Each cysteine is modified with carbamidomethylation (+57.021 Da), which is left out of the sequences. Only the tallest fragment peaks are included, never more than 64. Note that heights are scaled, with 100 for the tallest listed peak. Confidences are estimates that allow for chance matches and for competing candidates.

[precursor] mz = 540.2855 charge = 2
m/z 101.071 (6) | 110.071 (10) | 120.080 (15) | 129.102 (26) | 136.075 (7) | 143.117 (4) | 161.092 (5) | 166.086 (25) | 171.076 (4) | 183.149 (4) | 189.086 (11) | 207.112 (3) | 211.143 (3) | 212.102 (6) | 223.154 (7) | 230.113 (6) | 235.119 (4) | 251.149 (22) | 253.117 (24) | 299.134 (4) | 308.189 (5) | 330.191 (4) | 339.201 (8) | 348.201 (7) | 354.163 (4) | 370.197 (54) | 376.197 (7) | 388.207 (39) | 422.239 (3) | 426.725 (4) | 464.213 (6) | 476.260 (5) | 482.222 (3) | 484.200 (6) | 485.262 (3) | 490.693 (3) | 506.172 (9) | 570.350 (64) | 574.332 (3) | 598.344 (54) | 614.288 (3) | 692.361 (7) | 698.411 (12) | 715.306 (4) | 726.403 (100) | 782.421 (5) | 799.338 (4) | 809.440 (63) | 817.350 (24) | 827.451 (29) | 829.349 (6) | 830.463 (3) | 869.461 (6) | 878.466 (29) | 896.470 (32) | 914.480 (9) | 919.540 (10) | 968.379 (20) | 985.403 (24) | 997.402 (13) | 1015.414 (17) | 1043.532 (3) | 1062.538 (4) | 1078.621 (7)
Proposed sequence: HLHPIQTSF
ID confidence: very strong
Mods: none; Error: +0.4 ppm; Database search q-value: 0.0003; Protein match: Nuclear pore membrane glycoprotein 210 (NUP210, Q8TEM1); Location: 1561-1569
Fragment matches:
726.403  b6+
570.350  a5+
809.440  b7-H2O+
598.344  b5+
370.197  b3-H2O+
388.207  b3+
896.470  b8-H2O+
827.451  b7+
166.086  y1+
253.117  y2+
251.149  b2+
120.080  immonium F
698.411  a6+
189.086  internal TS
110.071  immonium H
914.480  b8+
339.201  internal PIQ
692.361  y6+
223.154  a2+
348.201  internal LHP
101.071  immonium Q
464.213  y4-H2O+
212.102  internal QT-H2O
230.113  internal QT
161.092  internal TS-CO
476.260  internal HPIQ
183.149  internal PI-CO
354.163  y3+
235.119  internal HP
171.076  internal TS-H2O
482.222  y4+
211.143  internal PI
485.262  b4+

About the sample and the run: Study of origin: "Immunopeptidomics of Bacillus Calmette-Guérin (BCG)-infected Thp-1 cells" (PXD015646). The study looks for mycobacterial peptides presented by HLA molecules on THP-1 macrophages infected with BCG, to find new tuberculosis vaccine antigens. HLA class I (W6/32) peptides were eluted from infected cells under several conditions (live or heat-killed BCG, with or without IFN-gamma plus anti-IL10, harvested at 1 or 7 days). Each sample was split into two HPLC fraction pools. The sample: organism: Homo sapiens infected with Mycobacterium bovis BCG; strain: THP-1; material: macrophage-like cells (PMA-differentiated); treatment: infection with BCG-GFP; extract: HLA class I-bound peptides (W6/32 immunoprecipitation); fraction: pooled odd HPLC fractions. No digest: the peptides were measured without adding a protease. The instrument used was Orbitrap Fusion Lumos.